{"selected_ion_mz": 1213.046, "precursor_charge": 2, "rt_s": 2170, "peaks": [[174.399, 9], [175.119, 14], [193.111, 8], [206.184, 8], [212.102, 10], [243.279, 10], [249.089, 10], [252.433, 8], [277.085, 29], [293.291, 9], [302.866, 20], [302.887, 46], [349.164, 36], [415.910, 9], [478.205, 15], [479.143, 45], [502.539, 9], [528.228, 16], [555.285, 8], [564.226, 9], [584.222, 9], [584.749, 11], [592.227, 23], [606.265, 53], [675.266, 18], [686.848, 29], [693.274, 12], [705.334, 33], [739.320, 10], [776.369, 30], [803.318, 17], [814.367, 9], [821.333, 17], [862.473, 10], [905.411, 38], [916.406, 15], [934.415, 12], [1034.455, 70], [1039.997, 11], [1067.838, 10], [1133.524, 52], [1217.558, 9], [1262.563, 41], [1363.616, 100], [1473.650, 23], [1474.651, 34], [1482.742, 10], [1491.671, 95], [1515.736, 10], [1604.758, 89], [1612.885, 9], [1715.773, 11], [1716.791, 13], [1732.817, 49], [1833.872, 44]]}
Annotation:
ion	m/z
y1	175.12
y2	349.16
y3	478.21
y4	606.27
y5	705.33
y6	776.37
y7	905.41
y8	1034.46
y9	1133.52
y10	1262.56
y11	1363.62
y12	1491.67
y13	1604.76
y14	1732.82
y15	1833.87
b2	277.09
b4	479.14
b5	592.23
b6	693.27
b7	821.33
b8	934.42
y12-18	1473.65
y12-17	1474.65
y14-17	1715.77
b5-64	528.23
b6-18	675.27
b7-18	803.32
b8-18	916.41
a2	249.09
y14-17 M+1	1716.79
Candidates, best first:
1. M[Oxidation]ESDLTQLQTEVEEAVQEC[Propionamide]R, 0.90
Modifications: oxidation on M1 and propionamide on C19
Chemical formula: C97H161N27O41S2
Cleavages seen: 17 of 19
Measured neutral mass: 2424.077 Da

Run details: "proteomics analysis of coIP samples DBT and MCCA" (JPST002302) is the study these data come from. The sample was obtained from Mus musculus. Sample conditions: genotype: wild type; treatment: anti-MCCA antibody pull-down. The proteins had been digested by trypsin. Mass spectrometer Q Exactive, fragmentation HCD.